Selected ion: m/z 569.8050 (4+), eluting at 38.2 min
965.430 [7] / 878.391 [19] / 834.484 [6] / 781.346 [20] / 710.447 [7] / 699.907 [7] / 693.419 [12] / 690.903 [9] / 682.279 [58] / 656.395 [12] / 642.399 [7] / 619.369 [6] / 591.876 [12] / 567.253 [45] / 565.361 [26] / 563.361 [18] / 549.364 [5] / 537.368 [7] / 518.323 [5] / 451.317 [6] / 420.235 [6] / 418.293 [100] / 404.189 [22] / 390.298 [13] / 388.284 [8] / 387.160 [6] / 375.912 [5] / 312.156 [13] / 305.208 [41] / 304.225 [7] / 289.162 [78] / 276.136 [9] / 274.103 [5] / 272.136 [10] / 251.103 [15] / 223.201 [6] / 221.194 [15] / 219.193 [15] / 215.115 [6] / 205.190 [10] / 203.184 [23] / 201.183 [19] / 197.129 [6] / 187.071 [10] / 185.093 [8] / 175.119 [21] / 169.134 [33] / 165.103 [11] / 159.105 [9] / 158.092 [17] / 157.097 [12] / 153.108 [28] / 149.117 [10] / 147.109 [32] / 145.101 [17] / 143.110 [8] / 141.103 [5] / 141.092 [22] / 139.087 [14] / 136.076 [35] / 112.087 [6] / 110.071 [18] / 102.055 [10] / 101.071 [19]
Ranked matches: {"[+304.2054]-IFQK[+304.2054]GESPVDYDGGR": 0.99}
Modified residues: an iTRAQ 8-plex tag on the N-terminus and an iTRAQ 8-plex tag on K4; Monoisotopic mass: 2275.2058 Da; Intensity explained: 65%; Order not fixed by the main ion series: none
Annotation: 418.29 is b1 | 289.16 is y3 | 682.28 is y6 | 567.25 is y5 | 136.08 is Imm-Y | 169.13 is int PV-CO | 565.36 is b2 | 404.19 is y4 | 175.12 is y1 | 781.35 is y7 | 878.39 is y8 | 101.07 is Imm-Q | 563.36 is b4 2+ | 158.09 is y1-NH3 | 390.30 is a1 | 312.16 is int PVD | 693.42 is b3 | 591.88 is b5 2+ | 656.40 is b6 2+ | 157.10 is int SP-CO | 102.06 is Imm-E | 187.07 is int GE | 272.14 is y3-NH3 | 690.90 is b7-H2O 2+ | 276.14 is int FQ | 185.09 is int SP | 537.37 is a2 | 965.43 is y9 | 699.91 is b7 2+ | 387.16 is y4-NH3 | 112.09 is Imm-R-NH3 | 197.13 is int PV | 619.37 is int K[+304.2054]GE | 215.12 is y2-NH3 | 274.10 is int GES

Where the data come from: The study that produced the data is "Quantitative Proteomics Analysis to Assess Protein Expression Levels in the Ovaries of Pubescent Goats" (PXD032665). Origin (species): Capra hircus. Recorded for this sample: strain: Anhui white goat; material: ovary; itraq mix: prepubertal and pubertal ovaries. Enzyme: trypsin. Acquisition instrument: Q Exactive HF.